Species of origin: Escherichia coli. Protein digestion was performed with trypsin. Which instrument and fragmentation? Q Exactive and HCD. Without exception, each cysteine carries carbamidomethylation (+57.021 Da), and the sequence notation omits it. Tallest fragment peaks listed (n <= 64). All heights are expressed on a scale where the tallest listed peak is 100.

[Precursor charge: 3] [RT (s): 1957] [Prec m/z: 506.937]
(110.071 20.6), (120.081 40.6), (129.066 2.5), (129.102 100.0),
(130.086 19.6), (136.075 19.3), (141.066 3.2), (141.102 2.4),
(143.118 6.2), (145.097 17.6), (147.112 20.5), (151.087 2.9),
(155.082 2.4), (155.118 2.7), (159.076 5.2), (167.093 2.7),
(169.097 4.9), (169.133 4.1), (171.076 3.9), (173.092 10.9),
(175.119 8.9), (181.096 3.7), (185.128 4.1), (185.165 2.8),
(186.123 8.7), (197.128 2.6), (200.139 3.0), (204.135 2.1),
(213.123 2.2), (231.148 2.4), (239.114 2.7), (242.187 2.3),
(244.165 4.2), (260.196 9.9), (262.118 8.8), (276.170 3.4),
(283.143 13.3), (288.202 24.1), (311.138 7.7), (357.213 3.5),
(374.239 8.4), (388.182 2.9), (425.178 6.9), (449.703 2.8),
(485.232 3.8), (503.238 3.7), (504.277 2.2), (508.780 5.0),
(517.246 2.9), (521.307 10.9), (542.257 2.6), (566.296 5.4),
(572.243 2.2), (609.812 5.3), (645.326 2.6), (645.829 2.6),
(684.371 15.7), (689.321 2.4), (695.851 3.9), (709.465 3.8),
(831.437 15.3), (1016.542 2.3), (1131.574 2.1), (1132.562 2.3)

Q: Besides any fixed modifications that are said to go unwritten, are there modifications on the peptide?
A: Yes, list deamidation on N5.

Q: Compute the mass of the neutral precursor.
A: From (m/z − 1.00728) × 3 we get 1517.789 Da.

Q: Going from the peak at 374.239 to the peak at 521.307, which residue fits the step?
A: The gap is 147.068, which matches phenylalanine (F), residue mass 147.068.

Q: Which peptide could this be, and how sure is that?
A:
1) KTASN[+0.9840]GKFYFNLK (0.99)

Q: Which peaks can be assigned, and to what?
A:
  147.112 y1
  260.196 y2
  374.239 y3
  521.307 y4
  684.371 y5
  831.437 y6
  1016.542 y8
  508.780 y8 2+
  1131.574 y9
  566.296 y9 2+
  609.812 y10 2+
  645.326 y11 2+
  695.851 y12 2+
  503.238 b5
  129.102 y1-H2O
  130.086 y1-NH3
  242.187 y2-H2O
  357.213 y3-NH3
  504.277 y4-NH3
  213.123 b2-NH3
  485.232 b5-H2O
  542.257 b6-H2O
  388.182 SN[+0.9840]GK internal
  425.178 YFN internal
  120.081 imm(F)
  136.075 imm(Y)
  645.829 y11 2+ isotope